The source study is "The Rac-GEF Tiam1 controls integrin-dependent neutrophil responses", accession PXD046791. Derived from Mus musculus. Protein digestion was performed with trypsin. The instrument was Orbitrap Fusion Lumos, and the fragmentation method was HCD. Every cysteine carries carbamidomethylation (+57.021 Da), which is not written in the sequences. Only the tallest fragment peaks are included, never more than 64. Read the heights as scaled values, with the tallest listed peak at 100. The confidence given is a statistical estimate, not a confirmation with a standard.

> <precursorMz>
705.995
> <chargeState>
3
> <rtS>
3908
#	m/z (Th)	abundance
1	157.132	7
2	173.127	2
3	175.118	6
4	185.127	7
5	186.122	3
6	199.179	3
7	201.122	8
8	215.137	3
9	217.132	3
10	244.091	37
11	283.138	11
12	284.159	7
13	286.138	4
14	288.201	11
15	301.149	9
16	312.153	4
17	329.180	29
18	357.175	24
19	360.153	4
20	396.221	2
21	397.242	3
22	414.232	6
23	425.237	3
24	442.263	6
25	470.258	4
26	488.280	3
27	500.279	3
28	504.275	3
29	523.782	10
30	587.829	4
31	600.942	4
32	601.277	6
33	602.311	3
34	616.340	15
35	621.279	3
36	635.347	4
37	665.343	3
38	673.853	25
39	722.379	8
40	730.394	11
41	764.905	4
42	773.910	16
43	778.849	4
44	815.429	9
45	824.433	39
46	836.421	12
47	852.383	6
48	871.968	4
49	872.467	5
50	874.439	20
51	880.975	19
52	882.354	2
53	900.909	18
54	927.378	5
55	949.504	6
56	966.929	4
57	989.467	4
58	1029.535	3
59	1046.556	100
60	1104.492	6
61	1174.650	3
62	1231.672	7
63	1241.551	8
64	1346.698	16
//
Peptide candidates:
1. ALMPFDSLHDDPCLLTN(+0.98)R [high, 85%]
Modifications: deamidation on N17; Monoisotopic mass: 2114.9765 Da; Bond coverage: 10 of 17; Source protein: Myeloperoxidase (Mpo, P11247); Position in protein: 349-366; Organism: Mus musculus
Fragment assignments: 157.13 = a2, 175.12 = y1, 185.13 = b2, 504.28 = y4, 600.94 = y15 3+, 601.28 = y15 3+ isotope, 621.28 = y10 2+, 778.85 = y13 2+, 852.38 = y14 2+, 874.44 = y7, 900.91 = y15 2+, 989.47 = y8, 1104.49 = y9, 1241.55 = y10